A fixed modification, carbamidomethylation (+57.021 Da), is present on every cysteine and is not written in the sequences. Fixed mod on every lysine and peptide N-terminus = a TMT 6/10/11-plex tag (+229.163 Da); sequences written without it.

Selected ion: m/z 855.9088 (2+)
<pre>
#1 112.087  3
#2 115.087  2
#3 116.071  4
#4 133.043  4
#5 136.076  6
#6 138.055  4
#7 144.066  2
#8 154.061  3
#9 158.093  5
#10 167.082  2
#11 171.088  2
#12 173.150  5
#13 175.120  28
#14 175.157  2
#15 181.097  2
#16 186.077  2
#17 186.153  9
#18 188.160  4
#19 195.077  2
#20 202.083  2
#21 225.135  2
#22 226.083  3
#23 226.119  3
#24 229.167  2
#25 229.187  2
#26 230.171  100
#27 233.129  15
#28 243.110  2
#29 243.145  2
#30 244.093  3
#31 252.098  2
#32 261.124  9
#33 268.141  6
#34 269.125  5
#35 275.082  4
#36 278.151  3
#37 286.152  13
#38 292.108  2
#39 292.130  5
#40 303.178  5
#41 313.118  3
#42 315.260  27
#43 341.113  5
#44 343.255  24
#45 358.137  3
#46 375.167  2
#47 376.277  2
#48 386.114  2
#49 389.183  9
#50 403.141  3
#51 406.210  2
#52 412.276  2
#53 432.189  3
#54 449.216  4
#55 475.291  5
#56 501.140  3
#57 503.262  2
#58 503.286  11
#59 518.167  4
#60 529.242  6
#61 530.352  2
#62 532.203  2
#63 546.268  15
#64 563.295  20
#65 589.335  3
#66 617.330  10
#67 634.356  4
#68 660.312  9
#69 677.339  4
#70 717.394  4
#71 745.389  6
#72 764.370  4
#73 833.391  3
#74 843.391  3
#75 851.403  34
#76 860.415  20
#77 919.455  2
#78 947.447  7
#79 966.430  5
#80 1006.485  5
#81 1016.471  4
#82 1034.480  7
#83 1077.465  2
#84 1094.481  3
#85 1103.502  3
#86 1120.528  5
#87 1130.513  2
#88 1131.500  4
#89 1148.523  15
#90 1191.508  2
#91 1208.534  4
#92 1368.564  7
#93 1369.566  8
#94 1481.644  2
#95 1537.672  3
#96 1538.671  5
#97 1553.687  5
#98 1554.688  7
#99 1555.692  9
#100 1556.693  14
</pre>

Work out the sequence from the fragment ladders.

The precursor at m/z 855.9088 with charge 2+ has a neutral mass of 1709.803 Da.

With water plus a proton (19.018) as the starting point, the y ladder from the C-terminus reads:
y1 175.120: +156.102 = R
y2 303.178: +128.058 = Q
y4 563.295: +260.117 = possibly L/I + M(+15.99), or P + Y
y5 677.339: +114.044 = N
y6 764.370: +87.031 = S
y7 851.403: +87.033 = S
y8 966.430: +115.027 = a gap consistent with D
y9 1094.481: +128.051 = Q
y10 1208.534: +114.053 = N
y11 1368.564: +160.030 = C(+57.02)
Gap from the last y ion to MH+: 342.25 = L/I with the terminal +229.16

Reading from the N-terminal end, the b series starts at a proton (1.007):
b1 343.255: +342.248 = L/I with the terminal +229.16
b2 503.286: +160.031 = C(+57.02)
b3 617.330: +114.044 = N
b4 745.389: +128.059 = Q
b5 860.415: +115.026 = a gap consistent with D
b6 947.447: +87.032 = S
b7 1034.480: +87.033 = S
b8 1148.523: +114.043 = N

What the steps support is LCNQ{115.026}SSN{260.117}QR; they leave the rest open. Any L could be I.

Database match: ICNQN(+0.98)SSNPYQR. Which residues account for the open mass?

115.026 Da is N(+0.98), whose residues add up to 115.027.
260.117 Da is PY, whose residues add up to 260.116.
The peptide's calculated mass is 1709.799 Da.

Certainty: firm, 99%
Assignments:
112.087: imm R-NH3
133.043: imm C(cam)
136.076: imm Y
158.093: y(1)-NH3
175.120: y(1)
202.083: int(SN)
230.171: whole tag
233.129: int(PY-CO)
243.110: int(NQ)
244.093: int(QN(+0.98))
261.124: int(PY)
275.082: int(CN)
286.152: y(2)-NH3
292.130: int(YQ)
303.178: y(2)
315.260: a(1)
343.255: b(1)
358.137: int(NQN(+0.98))
375.167: int(NPY)
389.183: int(PYQ)
403.141: int(CNQ)
449.216: y(3)-NH3
475.291: a(2)
503.286: b(2)
518.167: int(CNQN(+0.98))
546.268: y(4)-NH3
563.295: y(4)
589.335: a(3)
617.330: b(3)
660.312: y(5)-NH3
677.339: y(5)
717.394: a(4)
745.389: b(4)
764.370: y(6)
833.391: y(7)-H2O
843.391: b(5)-NH3
851.403: y(7)
860.415: b(5)
919.455: a(6)
947.447: b(6)
966.430: y(8)
1006.485: a(7)
1016.471: b(7)-H2O
1034.480: b(7)
1077.465: y(9)-NH3
1094.481: y(9)
1120.528: a(8)
1130.513: b(8)-H2O
1131.500: b(8)-NH3
1148.523: b(8)
1191.508: y(10)-NH3
1208.534: y(10)
1368.564: y(11)
1369.566: y(11) isotope